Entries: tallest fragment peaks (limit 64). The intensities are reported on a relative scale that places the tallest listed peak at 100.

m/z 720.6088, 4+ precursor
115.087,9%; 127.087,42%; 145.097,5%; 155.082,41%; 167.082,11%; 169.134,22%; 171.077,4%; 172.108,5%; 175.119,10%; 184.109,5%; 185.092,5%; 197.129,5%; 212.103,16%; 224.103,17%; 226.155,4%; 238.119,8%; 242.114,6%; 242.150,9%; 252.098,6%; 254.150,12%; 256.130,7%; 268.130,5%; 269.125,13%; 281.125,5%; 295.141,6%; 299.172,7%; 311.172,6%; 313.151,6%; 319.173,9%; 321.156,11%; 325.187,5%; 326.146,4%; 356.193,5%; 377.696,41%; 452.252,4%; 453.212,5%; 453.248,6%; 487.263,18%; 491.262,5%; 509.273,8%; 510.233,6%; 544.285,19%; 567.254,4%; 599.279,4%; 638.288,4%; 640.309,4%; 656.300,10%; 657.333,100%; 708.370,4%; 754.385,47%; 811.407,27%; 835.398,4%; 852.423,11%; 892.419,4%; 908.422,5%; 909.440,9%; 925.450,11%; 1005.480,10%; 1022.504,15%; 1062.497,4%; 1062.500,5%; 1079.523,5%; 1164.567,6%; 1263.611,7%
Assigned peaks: 127.087 internal GP-CO; 155.082 internal GP; 167.082 internal PS-H2O; 169.134 internal PV-CO; 171.077 b2; 175.119 y1; 184.109 internal PN-CO; 185.092 internal PS; 197.129 internal PV; 212.103 internal PN; 224.103 internal GPS-H2O; 238.119 internal GPT-H2O; 242.114 internal GPS; 242.150 internal P[+15.9949]K; 254.150 internal GPV; 256.130 internal GPT; 268.130 internal GPP[+15.9949]; 269.125 internal NGP; 299.172 b3; 311.172 internal GPVG; 313.151 internal GPTG; 319.173 y3; 325.187 internal PVGA; 326.146 internal GPNG; 356.193 b4; 377.696 y8++; 452.252 internal PVGPT; 453.212 internal PSGPN; 453.248 internal PVGAAG; 487.263 y5; 509.273 internal PVGPTG; 510.233 internal PSGPNG; 544.285 y6; 599.279 b6; 638.288 b7-H2O; 640.309 y7-NH3; 656.300 b7; 657.333 y7; 754.385 y8; 811.407 y9; 835.398 b9-NH3; 852.423 b9; 892.419 b10-NH3; 908.422 y10-NH3; 909.440 b10; 925.450 y10; 1005.480 y11-NH3; 1022.504 y11; 1062.497 y12-NH3; 1079.523 y12; 1164.567 b13; 1263.611 y14
Plausible peptides: {"GP[+15.9949]KGENGPVGPTGPVGAAGPSGPNGPP[+15.9949]GPAGSR": "70%"}
Measured neutral mass: 2878.406 Da

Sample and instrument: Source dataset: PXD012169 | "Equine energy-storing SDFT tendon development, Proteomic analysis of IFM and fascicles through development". Sample origin: Equus caballus. The sample: material: superficial digital flexor tendon fascicles. Protease for the digest: trypsin. Analysis was carried out on Q Exactive.